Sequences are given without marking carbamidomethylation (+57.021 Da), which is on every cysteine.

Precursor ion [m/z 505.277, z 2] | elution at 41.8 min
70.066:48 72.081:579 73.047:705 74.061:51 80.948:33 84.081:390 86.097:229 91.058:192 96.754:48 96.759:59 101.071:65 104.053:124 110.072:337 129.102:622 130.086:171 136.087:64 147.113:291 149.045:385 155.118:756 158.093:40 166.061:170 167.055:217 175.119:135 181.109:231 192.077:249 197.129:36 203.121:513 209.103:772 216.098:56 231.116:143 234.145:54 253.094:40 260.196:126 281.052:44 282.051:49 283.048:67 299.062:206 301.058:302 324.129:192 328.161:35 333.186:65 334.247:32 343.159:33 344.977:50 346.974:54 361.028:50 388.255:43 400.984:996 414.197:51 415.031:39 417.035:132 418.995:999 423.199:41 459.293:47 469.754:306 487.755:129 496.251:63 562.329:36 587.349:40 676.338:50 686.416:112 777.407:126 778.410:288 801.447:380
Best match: AHDVQAQLK
Confidence: secure
Matched intensity: 39%; Cleavages seen: 8 of 8; From protein: Spectrin beta chain (TRIADDRAFT_33212, B3SCB9); Location: 1990-1998; Order taken from the database: none
Ion assignments: 72.081 imm(V), 84.081 imm(K-NH3), 86.097 imm(L/I), 101.071 imm(Q), 110.072 imm(H), 129.102 y1-H2O, 130.086 y1-NH3, 147.113 y1, 181.109 a2, 209.103 b2, 260.196 y2, 324.129 b3, 328.161 int(QAQ), 343.159 int(DVQ), 388.255 y3, 414.197 int(DVQA), 423.199 b4, 459.293 y4, 469.754 y8^2+, 587.349 y5, 686.416 y6, 801.447 y7

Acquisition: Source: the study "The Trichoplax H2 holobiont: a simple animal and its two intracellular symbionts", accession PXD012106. The sample was prepared from Trichoplax sp. H2. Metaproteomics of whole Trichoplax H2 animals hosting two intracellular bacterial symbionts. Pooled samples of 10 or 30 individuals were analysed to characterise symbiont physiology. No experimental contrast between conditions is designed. The sample: material: whole animals. enzyme=trypsin. Spectra from Q Exactive, fragmentation method HCD.